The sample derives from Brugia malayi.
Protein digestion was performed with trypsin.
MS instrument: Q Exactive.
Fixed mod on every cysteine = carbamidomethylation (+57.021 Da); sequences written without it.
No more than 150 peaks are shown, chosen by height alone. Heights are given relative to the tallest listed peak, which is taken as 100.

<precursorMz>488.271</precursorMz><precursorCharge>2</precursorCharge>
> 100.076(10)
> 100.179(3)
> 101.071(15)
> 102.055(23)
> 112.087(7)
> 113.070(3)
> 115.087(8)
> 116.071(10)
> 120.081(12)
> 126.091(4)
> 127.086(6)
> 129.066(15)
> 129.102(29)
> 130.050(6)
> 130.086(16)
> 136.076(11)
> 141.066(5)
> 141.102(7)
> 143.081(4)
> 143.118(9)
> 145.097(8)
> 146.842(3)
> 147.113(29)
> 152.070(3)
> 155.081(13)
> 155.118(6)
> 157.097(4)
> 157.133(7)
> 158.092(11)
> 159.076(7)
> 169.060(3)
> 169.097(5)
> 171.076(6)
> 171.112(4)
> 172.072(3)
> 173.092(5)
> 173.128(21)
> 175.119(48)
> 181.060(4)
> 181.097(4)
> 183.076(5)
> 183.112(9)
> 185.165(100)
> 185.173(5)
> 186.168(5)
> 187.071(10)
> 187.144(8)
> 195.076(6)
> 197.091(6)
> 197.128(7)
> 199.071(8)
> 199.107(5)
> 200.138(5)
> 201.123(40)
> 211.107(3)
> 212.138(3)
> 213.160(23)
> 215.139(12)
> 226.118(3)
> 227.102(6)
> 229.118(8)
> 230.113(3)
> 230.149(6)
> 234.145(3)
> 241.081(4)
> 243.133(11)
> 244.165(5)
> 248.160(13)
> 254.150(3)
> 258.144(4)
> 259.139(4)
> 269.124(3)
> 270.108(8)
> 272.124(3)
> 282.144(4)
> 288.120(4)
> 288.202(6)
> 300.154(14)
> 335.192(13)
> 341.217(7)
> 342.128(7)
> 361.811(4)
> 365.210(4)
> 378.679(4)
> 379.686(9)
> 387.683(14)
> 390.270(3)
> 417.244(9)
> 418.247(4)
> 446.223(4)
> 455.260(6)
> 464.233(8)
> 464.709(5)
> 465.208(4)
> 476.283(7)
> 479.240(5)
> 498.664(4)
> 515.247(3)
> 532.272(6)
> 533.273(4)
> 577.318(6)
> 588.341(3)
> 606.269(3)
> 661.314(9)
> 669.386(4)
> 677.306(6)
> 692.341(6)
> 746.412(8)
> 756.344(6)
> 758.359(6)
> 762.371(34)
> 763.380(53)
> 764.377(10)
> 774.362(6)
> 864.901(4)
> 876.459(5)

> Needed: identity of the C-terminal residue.
Residue: lysine (K).

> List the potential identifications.
VIADIESTK [confident, 99%]

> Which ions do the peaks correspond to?
147.113 (y1), 248.160 (y2), 335.192 (y3), 464.233 (y4), 577.318 (y5), 692.341 (y6), 763.380 (y7), 876.459 (y8), 213.160 (b2), 129.102 (y1-H2O), 130.086 (y1-NH3), 230.149 (y2-H2O), 446.223 (y4-H2O), 185.165 (a2), 300.154 (IAD internal), 102.055 (imm(E)), 186.168 (a2 isotope), 764.377 (y7 isotope)

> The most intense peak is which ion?
Peak at m/z 185.165, assigned a2: the first 2 residues (VI), charge 1+, minus CO.

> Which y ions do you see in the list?
y1, y2, y3, y4, y5, y6, y7 and y8.